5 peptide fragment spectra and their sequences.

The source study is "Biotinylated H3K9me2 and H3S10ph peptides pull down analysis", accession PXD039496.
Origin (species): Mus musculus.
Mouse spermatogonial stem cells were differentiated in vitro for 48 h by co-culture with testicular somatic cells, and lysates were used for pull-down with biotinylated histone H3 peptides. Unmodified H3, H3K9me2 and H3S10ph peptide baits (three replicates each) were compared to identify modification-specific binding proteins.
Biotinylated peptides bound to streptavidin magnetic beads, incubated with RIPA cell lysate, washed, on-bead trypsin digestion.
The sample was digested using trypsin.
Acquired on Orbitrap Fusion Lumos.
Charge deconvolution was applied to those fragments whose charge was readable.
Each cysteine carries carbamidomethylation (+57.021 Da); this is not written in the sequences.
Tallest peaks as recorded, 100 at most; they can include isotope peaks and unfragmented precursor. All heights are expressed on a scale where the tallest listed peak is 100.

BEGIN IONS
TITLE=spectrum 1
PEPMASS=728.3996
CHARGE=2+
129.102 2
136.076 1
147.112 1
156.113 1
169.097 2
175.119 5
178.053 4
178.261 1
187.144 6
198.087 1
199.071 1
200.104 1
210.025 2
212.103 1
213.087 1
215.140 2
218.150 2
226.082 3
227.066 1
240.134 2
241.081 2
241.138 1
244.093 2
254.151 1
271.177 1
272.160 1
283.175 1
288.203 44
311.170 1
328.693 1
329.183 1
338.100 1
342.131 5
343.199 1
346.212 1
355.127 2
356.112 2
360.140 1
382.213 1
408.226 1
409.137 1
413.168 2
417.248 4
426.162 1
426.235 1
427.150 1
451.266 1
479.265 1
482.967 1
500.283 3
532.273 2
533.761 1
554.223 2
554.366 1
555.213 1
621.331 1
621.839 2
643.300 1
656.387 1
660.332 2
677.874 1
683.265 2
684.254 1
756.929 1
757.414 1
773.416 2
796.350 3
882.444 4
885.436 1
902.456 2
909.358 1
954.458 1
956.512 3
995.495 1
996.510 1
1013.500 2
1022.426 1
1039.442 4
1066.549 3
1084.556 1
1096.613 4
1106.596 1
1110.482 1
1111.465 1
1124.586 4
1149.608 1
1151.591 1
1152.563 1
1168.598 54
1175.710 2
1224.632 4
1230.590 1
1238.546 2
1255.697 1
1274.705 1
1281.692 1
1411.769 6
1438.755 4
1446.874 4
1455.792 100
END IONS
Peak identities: 175.12: y1 | 187.14: a2 | 215.14: b2 | 254.15: b3-H2O | 271.18: y2-NH3 | 272.16: b3 | 288.20: y2 | 343.20: int(LGTA) | 426.24: b5-H2O | 500.28: y4 | 621.33: y11++ | 656.39: y5 | 677.87: y12++ | 882.44: y7-NH3 | 956.51: b9 | 1168.60: b11 | 1224.63: y11-NH3 | 1281.69: b12 | 1455.79: parent
Possible sequences:
1. TLGTAINERPDLR (fairly high, 90%)
Source protein: RRP12-like protein (Rrp12, Q6P5B0)
Protein's organism: Mus musculus
Residues the ladder does not order: T4-E8, P10-D11

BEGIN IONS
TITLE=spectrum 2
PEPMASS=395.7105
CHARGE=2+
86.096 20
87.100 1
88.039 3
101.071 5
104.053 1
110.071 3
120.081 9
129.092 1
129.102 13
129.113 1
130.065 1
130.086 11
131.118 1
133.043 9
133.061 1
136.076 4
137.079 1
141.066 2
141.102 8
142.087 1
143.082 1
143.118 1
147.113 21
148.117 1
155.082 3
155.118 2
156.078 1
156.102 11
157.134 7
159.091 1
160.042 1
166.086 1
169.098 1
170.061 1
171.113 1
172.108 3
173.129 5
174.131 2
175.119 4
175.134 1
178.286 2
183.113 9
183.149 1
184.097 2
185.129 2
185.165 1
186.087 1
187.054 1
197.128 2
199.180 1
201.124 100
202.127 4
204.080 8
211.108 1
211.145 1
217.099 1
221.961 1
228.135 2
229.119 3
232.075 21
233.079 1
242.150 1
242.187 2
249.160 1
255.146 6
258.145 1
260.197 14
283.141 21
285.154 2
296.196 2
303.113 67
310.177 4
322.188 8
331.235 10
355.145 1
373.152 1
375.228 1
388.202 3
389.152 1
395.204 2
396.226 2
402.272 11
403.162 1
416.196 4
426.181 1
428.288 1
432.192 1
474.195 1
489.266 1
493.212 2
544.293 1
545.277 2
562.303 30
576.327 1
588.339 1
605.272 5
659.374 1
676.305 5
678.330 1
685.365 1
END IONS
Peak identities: 86.10: L/I immonium | 87.10: L/I immonium isotope | 88.04: a1 | 129.10: y1-H2O | 130.09: y1-NH3 | 133.04: C(cam) immonium | 143.08: int(AA) | 147.11: y1 | 148.12: y1 isotope | 157.13: int(AL-CO) | 185.13: int(AL) | 201.12: a2 | 202.13: a2 isotope | 204.08: int(CA-CO) | 211.11: b2-H2O | 229.12: b2 | 232.08: int(CA) | 233.08: int(CA) isotope | 242.19: y2-H2O | 260.20: y2 | 303.11: int(CAA) | 331.24: y3 | 389.15: b3 | 402.27: y4 | 416.20: int(ICAA) | 545.28: y5-NH3 | 562.30: y5
Possible sequences:
1. DICAALK (high, 99%)
Source protein: Ribosomal RNA processing protein 1 homolog B (Rrp1b, Q91YK2)
Protein's organism: Mus musculus
Residues the ladder does not order: D1-I2

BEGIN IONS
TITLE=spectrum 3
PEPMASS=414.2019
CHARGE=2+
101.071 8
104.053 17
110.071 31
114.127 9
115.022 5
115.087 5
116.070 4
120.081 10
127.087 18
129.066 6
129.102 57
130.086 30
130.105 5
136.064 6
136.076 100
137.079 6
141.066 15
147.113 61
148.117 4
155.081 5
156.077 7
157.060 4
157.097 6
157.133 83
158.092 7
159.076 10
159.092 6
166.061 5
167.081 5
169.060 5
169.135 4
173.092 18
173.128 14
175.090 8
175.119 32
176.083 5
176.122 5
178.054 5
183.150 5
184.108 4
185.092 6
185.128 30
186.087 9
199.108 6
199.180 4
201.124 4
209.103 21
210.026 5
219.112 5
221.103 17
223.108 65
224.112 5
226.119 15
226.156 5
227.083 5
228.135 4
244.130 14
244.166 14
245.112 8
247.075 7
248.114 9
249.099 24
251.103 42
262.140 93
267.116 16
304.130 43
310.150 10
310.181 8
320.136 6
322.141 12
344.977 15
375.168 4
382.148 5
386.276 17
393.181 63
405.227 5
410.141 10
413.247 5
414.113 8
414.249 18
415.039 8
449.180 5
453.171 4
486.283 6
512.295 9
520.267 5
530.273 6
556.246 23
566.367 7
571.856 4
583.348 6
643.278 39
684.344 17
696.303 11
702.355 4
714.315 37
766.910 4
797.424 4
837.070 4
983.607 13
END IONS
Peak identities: 104.05: M immonium | 129.10: y1-H2O | 130.09: y1-NH3 | 130.11: y1-H2O isotope | 136.08: Y immonium | 137.08: Y immonium isotope | 141.07: int(AS-H2O) | 147.11: y1 | 148.12: y1 isotope | 157.13: a2 | 159.08: int(AS) | 185.13: b2 | 223.11: int(SY-CO) | 224.11: int(SY-CO) isotope | 244.13: y2-H2O | 244.17: a3 | 245.11: y2-NH3 | 247.08: int(MD) | 251.10: int(SY) | 262.14: y2 | 322.14: y5++ | 375.17: y3-H2O | 393.18: y3 | 410.14: int(YMD) | 556.25: y4 | 643.28: y5 | 696.30: y6-H2O | 714.32: y6
Possible sequences:
1. LASYMDK (high, 99%)
Source protein: Keratin, type I cytoskeletal 10 (Krt10, P02535)
Protein's organism: Mus musculus
Residues the ladder does not order: none

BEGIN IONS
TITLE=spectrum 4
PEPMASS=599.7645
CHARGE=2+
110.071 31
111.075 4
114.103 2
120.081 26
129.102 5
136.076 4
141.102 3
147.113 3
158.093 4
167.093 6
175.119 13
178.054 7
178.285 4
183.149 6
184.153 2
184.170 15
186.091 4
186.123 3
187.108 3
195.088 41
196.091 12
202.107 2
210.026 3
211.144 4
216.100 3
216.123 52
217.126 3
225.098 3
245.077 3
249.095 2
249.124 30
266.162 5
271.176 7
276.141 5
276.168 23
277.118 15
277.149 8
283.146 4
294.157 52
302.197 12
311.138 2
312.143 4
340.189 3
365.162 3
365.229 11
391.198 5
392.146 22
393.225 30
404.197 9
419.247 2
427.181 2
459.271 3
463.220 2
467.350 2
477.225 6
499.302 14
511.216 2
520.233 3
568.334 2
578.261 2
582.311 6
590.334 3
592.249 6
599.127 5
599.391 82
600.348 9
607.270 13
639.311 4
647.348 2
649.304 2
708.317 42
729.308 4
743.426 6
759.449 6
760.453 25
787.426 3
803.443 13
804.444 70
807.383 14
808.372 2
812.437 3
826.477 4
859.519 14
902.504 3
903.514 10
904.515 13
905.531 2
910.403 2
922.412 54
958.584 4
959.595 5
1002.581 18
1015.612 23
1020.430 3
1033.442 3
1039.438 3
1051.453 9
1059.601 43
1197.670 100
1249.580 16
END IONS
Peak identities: 120.08: F immonium | 158.09: y1-NH3 | 175.12: y1 | 249.12: a2 | 276.17: y2 | 277.12: b2 | 391.20: y3 | 392.15: b3 | 404.20: y7++ | 520.23: y4 | 607.27: y5 | 708.32: y6 | 807.38: y7 | 922.41: y8 | 1033.44: y9-H2O | 1051.45: y9
Possible sequences:
1. FEDVTSEDTR (high, 99%)
Source protein: ATP-dependent RNA helicase DHX33 (Dhx33, Q80VY9)
Protein's organism: Mus musculus
Residues the ladder does not order: none

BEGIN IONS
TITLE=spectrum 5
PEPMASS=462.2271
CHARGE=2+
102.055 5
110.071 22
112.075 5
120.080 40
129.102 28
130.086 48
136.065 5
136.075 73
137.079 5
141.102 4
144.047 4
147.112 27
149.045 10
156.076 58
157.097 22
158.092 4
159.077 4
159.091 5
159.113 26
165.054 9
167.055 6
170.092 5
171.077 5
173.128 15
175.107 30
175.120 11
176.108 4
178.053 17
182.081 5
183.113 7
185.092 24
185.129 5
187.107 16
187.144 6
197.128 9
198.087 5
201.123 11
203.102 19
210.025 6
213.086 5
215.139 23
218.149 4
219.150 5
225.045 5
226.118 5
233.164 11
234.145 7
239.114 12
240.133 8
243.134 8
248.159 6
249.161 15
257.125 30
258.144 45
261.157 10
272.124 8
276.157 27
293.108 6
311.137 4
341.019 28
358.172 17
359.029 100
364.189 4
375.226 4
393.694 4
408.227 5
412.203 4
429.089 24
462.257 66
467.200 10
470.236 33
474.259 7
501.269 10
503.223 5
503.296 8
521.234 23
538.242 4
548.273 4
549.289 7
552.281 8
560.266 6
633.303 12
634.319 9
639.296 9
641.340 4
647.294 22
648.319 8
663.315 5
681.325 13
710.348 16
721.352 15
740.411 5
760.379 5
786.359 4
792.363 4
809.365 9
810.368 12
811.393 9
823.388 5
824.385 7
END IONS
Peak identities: 102.06: E immonium | 120.08: F immonium | 129.10: y1-H2O | 130.09: y1-NH3 | 147.11: y1 | 215.14: a2 | 243.13: b2 | 261.16: y2 | 408.23: y3 | 552.28: y5 | 663.32: y6-H2O | 681.33: y6 | 792.36: y7-H2O | 810.37: y7
Possible sequences:
1. LEEGSFNK (fairly high, 95%)
Source protein: Ras GTPase-activating protein 2 (Rasa2, P58069)
Protein's organism: Mus musculus
Residues the ladder does not order: G4-S5